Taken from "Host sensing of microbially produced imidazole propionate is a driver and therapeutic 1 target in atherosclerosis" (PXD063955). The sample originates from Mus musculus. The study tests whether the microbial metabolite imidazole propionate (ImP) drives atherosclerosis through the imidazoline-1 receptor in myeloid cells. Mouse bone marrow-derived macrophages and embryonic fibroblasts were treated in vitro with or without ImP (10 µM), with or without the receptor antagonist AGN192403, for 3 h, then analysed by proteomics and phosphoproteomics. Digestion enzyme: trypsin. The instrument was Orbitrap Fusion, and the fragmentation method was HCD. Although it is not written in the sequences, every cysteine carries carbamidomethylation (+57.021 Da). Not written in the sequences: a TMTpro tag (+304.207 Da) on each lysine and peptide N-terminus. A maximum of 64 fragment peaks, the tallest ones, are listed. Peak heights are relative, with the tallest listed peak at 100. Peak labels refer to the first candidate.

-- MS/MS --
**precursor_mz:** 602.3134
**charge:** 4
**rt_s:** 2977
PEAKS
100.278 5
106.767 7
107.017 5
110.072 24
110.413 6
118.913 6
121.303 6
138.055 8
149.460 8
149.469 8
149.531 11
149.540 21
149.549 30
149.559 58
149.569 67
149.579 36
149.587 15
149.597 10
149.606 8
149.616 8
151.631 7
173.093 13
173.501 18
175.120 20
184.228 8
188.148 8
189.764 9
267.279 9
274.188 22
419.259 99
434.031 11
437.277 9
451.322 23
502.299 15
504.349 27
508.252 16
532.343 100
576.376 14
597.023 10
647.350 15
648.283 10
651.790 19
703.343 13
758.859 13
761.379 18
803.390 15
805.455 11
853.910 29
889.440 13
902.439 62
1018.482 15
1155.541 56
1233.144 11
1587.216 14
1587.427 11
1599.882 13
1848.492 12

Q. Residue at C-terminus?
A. It is arginine (R).

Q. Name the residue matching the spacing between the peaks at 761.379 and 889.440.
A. The gap comes to 128.061. The residue that fits is glutamine (Q), residue mass 128.059.

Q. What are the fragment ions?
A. 175.120 y1 +R, 274.188 y2 +V, 502.299 y4 +VE, 761.379 y7 +SGD, 889.440 y8 +Q, 1018.482 y9 +E, 1155.541 y10 +H, 703.343 y12^2 +HL, 803.390 y14^2 +AE, 853.910 y15^2 +T, 902.439 y16^2 +P, 419.259 b1 +N, 532.343 b2 +I, 758.859 y13-H2O^2, 504.349 a2, 173.093 TA internal, 508.252 LHEQ internal, 110.072 imm H

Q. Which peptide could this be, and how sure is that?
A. {"NIAPTAEHLHEQSGDVEVR": "99%"}

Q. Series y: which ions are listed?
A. y1, y2, y4, y7, y8, y9, y10, y12, y14, y15 and y16.